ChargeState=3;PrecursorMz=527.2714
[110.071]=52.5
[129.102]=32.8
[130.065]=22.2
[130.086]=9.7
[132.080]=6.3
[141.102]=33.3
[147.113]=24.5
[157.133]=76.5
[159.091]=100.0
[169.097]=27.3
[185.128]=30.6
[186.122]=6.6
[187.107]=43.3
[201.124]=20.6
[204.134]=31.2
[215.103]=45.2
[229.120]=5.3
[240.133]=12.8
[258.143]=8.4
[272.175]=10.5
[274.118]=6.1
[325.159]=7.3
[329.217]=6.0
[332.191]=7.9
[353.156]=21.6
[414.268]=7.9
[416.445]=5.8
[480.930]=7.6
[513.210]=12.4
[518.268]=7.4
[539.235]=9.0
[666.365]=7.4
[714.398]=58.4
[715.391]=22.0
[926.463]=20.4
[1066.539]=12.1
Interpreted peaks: 159.091 [Imm-W] | 714.398 [y6] | 110.071 [Imm-H] | 215.103 [b2] | 187.107 [a2] | 129.102 [y1-H2O] | 204.134 [y2] | 147.113 [y1] | 353.156 [SGAH internal] | 1066.539 [y10] | 130.086 [y1-NH3] | 332.191 [y3] | 518.268 [y4] | 186.122 [y2-H2O] | 274.118 [WS internal]
Peptide matches:
- VDIWSGAHPVWQGK | confident, 99%
Mods: none
Calculated mass: 1578.7943 Da
Precursor mass error: -1.2 ppm
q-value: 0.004
Protein match: Large ribosomal subunit protein bL31c (PCOR1329_LOCUS4491, A0ABN9PS52)
Residues: 121-134
Order taken from the database: V1-D2, I3-W4, S5-H8, P9-V10

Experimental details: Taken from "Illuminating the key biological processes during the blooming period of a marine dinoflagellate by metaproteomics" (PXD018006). Sample organism: Prorocentrum donghaiense. Conditions of this sample: material: cells (field phytoplankton); setting: coastal sea, dinoflagellate bloom area; extract: tryptic peptides, high-pH reversed-phase fraction. Protein cleavage by trypsin. Instrument used: Q Exactive HF. Fragmentation used: HCD.